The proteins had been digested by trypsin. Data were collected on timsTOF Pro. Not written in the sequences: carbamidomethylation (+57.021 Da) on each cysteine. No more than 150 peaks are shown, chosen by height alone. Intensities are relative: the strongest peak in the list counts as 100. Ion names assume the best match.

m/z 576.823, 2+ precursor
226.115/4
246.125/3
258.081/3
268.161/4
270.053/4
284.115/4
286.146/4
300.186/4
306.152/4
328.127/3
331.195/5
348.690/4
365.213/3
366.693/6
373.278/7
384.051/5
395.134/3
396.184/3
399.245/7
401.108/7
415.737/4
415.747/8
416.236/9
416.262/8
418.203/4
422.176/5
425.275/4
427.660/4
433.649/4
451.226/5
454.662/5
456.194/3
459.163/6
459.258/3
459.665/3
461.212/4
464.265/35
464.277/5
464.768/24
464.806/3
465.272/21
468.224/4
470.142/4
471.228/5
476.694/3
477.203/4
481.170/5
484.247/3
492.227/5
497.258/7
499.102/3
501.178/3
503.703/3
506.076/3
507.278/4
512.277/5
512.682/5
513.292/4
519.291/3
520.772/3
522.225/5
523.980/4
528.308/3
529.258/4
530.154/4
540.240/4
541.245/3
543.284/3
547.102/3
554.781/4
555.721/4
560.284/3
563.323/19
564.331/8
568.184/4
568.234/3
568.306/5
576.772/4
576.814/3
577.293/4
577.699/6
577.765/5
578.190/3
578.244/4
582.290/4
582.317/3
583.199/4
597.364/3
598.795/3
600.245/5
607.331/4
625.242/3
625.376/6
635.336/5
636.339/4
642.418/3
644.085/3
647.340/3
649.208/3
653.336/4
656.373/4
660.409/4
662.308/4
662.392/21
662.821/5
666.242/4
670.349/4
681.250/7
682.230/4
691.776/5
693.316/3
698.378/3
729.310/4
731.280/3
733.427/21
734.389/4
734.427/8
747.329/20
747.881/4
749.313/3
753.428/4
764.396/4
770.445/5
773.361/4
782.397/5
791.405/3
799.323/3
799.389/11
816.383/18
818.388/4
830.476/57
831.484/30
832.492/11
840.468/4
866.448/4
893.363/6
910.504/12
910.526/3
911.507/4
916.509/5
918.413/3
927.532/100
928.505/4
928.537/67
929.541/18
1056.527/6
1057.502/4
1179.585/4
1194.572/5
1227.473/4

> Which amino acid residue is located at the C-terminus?
R, that is, arginine.

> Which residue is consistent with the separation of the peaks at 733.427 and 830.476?
The gap comes to 97.049. The residue that fits is proline (P), residue mass 97.053.

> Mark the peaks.
416.26 y3 +LQR; 563.32 y4 +F; 662.39 y5 +V; 733.43 y6 +A; 830.48 y7 +P; 415.75 y7 2+; 927.53 y8 +P; 464.28 y8 2+; 528.31 y9 2+ +Q; 226.12 b2 +PQ; 286.15 y2-NH3; 910.50 y8-NH3; 568.31 precursor-NH3 2+; 268.16 internal PAV; 365.21 internal PPAV; 656.37 internal PAVFLQ; 564.33 y4 13C; 734.43 y6 13C; 831.48 y7 13C; 832.49 y7 13C2; 911.51 y8-NH3 13C; 928.54 y8 13C; 929.54 y8 13C2

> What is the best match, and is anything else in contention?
{"PQPPAVFLQR": "99%"}

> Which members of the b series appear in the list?
b2.

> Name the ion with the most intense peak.
The identity of the m/z 927.532 peak is y8: the last 8 residues (PPAVFLQR), charge 1+.

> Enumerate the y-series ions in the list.
y3, y4, y5, y6, y7, y8 and y9.